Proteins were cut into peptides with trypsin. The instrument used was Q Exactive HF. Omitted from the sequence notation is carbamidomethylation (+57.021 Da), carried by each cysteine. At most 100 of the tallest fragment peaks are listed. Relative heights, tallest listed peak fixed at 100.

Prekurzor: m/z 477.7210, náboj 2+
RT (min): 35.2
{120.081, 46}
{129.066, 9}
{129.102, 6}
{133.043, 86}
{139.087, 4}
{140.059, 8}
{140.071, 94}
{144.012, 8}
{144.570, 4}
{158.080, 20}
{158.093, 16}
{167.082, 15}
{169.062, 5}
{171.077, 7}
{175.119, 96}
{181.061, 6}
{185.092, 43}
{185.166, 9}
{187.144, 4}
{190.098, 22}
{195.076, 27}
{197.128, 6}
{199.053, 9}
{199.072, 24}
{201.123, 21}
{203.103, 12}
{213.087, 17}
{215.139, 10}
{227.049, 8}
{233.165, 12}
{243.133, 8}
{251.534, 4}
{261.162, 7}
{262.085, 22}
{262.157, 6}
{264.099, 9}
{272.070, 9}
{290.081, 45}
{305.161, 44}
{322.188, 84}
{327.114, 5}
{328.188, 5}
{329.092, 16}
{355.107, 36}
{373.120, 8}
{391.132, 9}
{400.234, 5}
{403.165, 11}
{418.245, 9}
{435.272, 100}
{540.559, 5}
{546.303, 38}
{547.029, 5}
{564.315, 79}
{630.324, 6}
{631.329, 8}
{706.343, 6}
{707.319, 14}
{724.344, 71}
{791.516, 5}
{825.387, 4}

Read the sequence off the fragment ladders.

Since the precursor at m/z 477.7210 has charge 2+, its neutral mass is 953.427 Da.

Stepping through the y ions from the C-terminus, beginning from water plus a proton (19.018):
y1 175.119: +156.101 = R
y2 322.188: +147.069 = F
y3 435.272: +113.084 = L/I
y4 564.315: +129.043 = E
y5 724.344: +160.029 = C(+57.02)
y6 825.387: +101.043 = T
The whole peptide (MH+) lies 129.05 above the last y ion, matching E

The matching peptide is ETCELFR; 953.428 Da is its calculated mass. Note that the steps do not separate L from I.

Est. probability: 0.99
Peak labels: 175.119 y(1) +R, 322.188 y(2) +F, 435.272 y(3) +L, 564.315 y(4) +E, 724.344 y(5) +C, 825.387 y(6) +T, 391.132 b(3) +ETC, 158.093 y(1)-NH3, 305.161 y(2)-NH3, 418.245 y(3)-NH3, 546.303 y(4)-H2O, 707.319 y(5)-NH3, 213.087 b(2)-H2O, 373.120 b(3)-H2O, 203.103 a(2), 215.139 internal EL-CO, 233.165 internal LF-CO, 243.133 internal EL, 261.162 internal LF, 262.085 internal TC, 272.070 internal CE-H2O, 290.081 internal CE, 403.165 internal CEL, 120.081 imm(F), 133.043 imm(C(cam))